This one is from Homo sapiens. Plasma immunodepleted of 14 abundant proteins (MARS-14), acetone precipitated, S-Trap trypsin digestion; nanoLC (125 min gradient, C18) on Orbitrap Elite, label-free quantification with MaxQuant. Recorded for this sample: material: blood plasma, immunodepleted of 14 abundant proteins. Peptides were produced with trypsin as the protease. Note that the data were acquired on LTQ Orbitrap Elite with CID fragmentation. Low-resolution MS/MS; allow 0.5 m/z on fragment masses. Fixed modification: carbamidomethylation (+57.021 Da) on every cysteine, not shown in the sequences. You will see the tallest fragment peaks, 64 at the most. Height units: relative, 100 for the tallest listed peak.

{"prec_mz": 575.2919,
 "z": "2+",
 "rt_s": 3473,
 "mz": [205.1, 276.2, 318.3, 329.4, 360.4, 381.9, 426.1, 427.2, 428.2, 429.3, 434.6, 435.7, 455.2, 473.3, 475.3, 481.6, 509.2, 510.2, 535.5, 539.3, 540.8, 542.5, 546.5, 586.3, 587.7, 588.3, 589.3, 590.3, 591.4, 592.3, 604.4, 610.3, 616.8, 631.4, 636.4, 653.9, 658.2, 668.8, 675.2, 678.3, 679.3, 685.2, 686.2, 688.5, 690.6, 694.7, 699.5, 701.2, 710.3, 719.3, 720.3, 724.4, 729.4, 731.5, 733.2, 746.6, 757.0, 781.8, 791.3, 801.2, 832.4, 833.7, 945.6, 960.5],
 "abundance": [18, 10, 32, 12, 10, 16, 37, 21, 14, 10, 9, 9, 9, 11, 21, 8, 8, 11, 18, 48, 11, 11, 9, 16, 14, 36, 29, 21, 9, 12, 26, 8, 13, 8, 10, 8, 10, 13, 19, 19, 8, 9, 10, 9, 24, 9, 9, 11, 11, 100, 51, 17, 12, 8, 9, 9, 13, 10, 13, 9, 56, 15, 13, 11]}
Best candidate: FGLLDEDGK[+27.9949]K (85%) or none of these (15%)
PTMs: formylation on K9; Elemental formula: C51H80N12O18; Explained intensity: 34%; Bond coverage: 5 of 9; Residues whose order the peaks leave open: F1-G2, D7-K10
Interpreted peaks: 719.3: y_6 | 832.4: y_7 | 720.3: y_6 iso1 | 318.3: b_3 | 604.4: y_5 | 475.3: y_4 | 675.2: b_6 | 205.1: b_2 | 945.6: y_8 | 473.3: y_8 2+ | 360.4: y_3 or y_6 2+ | 546.5: b_5